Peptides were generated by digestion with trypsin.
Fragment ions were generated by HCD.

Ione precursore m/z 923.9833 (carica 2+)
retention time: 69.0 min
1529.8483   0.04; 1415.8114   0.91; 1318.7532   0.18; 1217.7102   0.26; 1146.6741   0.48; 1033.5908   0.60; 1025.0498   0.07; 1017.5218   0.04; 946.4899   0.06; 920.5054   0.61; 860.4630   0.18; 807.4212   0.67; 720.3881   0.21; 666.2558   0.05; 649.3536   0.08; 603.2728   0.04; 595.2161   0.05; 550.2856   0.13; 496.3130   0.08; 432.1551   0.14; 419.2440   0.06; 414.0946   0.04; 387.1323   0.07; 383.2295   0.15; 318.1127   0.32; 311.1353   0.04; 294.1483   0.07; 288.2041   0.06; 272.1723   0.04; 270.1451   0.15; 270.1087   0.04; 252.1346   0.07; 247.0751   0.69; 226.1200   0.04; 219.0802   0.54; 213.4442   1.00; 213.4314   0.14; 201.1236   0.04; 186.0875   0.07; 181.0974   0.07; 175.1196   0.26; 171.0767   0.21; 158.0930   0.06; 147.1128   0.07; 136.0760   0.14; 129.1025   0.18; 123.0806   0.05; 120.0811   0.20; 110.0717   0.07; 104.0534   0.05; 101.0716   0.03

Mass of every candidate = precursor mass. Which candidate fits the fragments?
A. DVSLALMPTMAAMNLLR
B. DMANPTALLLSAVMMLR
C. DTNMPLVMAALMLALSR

DMANPTALLLSAVMMLR, labeled B.

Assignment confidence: 99%
Explained peaks: {"M immonium": 104.0534, "y1-NH3": 158.0930, "y1": 175.1196, "AN internal": 186.0875, "LS internal": 201.1236, "a2": 219.0802, "b2": 247.0751, "PTA-H2O internal": 252.1346, "PTA internal": 270.1451, "y2": 288.2041, "b3": 318.1127, "PTAL internal": 383.2295, "y3": 419.2440, "b4": 432.1551, "PTALL internal": 496.3130, "y4": 550.2856, "y5": 649.3536, "y6": 720.3881, "y7": 807.4212, "y8": 920.5054, "y9": 1033.5908, "y10": 1146.6741, "y11": 1217.7102, "y12": 1318.7532, "y13": 1415.8114, "y14": 1529.8483}